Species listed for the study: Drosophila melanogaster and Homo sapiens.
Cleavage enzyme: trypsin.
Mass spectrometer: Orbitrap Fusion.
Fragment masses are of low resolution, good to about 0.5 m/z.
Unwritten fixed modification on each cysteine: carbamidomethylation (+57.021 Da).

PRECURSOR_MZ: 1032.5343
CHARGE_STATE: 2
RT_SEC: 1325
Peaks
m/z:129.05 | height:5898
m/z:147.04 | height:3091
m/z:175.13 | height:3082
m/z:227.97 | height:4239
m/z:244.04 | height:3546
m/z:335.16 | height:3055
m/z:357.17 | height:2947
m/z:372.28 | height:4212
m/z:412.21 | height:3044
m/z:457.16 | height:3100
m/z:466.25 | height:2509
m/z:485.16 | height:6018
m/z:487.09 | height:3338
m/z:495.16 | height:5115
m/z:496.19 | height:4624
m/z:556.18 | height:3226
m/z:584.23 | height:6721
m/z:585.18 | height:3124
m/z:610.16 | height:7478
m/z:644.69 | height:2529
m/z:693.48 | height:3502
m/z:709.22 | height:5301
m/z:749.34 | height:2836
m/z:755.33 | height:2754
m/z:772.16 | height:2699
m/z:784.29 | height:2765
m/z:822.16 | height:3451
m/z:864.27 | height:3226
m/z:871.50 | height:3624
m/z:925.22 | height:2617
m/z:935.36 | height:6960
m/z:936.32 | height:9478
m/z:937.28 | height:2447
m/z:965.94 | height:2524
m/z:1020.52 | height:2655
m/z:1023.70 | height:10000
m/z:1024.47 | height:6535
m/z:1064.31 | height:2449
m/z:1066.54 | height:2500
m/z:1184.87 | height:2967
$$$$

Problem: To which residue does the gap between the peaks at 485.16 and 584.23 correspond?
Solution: For a gap of 99.07, the match is valine (V), with residue mass 99.07.

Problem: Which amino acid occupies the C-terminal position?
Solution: Lysine [K].

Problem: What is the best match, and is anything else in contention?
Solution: KSGVLVSLSEQNLVDCSTK (99%)

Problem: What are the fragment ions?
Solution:
- y1-H2O+, 129.05
- y1+, 147.04
- y3+, 335.16
- b4+, 372.28
- b5+, 485.16
- y4+, 495.16
- b6+, 584.23
- b6+ isotope, 585.18
- y5+, 610.16
- y6+, 709.22
- b8+, 784.29
- b9+, 871.50
- y17++, 925.22
- y8+, 936.32
- y8+ isotope, 937.28
- precursor-H2O++, 1023.70
- y9+, 1064.31

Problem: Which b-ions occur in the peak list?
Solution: b4, b5, b6, b8 and b9.

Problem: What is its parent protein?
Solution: Cathepsin L1 (CtsL1, Q95029, Drosophila melanogaster), residues 194 to 212 (other genes whose proteins hold it: 1).

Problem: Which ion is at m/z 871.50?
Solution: m/z: 871.50 | Ion: b9+ | Description: the first 9 residues (KSGVLVSLS), charge 1+